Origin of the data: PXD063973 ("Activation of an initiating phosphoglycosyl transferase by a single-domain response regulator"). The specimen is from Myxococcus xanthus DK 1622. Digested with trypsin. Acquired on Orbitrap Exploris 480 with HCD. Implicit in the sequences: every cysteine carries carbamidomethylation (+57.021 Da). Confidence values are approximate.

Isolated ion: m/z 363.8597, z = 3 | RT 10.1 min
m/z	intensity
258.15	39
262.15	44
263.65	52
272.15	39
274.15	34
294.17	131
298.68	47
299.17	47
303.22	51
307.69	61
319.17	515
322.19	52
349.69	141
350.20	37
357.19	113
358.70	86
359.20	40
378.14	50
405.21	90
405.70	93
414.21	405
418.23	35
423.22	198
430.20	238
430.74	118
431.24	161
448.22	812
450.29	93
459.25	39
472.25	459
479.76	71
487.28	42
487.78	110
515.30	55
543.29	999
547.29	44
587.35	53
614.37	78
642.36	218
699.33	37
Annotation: 262.15 = y2 +SR, 319.17 = y3 +G, 448.22 = y4 +E, 547.29 = y5 +V, 274.15 = y5^2, 472.25 = b4, 543.29 = b5 +A, 272.15 = b5^2, 642.36 = b6 +V, 430.20 = y4-H2O, 405.70 = b8-H2O^2, 515.30 = a5, 614.37 = a6
Best hit: SRLDAVEGSR (confident, 99%)
PTMs: none
Elemental formula: C43H76N16O17
Intensity explained: 60%
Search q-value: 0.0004
Measured neutral mass: 1088.557 Da
Stretches of unproven order: S1-D4, S9-R10